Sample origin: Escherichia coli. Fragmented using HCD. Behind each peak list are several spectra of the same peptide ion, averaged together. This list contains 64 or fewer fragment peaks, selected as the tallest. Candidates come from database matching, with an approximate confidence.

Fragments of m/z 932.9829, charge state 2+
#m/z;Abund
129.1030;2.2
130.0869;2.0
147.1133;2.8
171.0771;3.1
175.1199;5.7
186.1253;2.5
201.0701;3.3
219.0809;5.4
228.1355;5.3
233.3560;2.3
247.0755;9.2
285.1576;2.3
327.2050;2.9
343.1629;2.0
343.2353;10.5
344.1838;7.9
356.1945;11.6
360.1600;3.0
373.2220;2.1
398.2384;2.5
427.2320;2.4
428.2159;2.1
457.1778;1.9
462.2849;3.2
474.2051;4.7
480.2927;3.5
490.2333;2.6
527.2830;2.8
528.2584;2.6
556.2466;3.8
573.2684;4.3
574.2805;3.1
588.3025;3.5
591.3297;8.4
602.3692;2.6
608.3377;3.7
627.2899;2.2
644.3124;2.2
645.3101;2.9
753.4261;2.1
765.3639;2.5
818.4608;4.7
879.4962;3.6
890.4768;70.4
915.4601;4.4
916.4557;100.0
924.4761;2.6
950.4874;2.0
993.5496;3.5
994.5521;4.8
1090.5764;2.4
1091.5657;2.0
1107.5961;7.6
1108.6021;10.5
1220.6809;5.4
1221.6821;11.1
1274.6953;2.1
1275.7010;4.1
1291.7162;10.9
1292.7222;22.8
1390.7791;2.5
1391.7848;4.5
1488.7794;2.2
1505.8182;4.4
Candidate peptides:
1. N(deam)MINVALNN(deam)GTLQHPVK - 80%
2. N(deam)MINVALN(deam)NGTLQHPVK - 15%
Protein's organism: Escherichia coli
Ion assignments, taking the likeliest candidate:
mz,ion
147.1133,y1
343.2353,y3
480.2927,y4
608.3377,y5
879.4962,y8
994.5521,y9
1108.6021,y10
1221.6821,y11
1292.7222,y12
1391.7848,y13
1505.8182,y14
753.4261,y14++
247.0755,b2
360.1600,b3
474.2051,b4
573.2684,b5
644.3124,b6
129.1030,y1-H2O
130.0869,y1-NH3
462.2849,y4-H2O
591.3297,y5-NH3
1090.5764,y10-H2O
1091.5657,y10-NH3
1274.6953,y12-H2O
1275.7010,y12-NH3
1488.7794,y14-NH3
457.1778,b4-NH3
556.2466,b5-NH3
627.2899,b6-NH3
219.0809,a2
924.4761,precursor-NH3++
285.1576,int(NVA)
327.2050,int(INV)
343.1629,int(LNN(deam))
398.2384,int(INVA)
574.2805,b5 M+1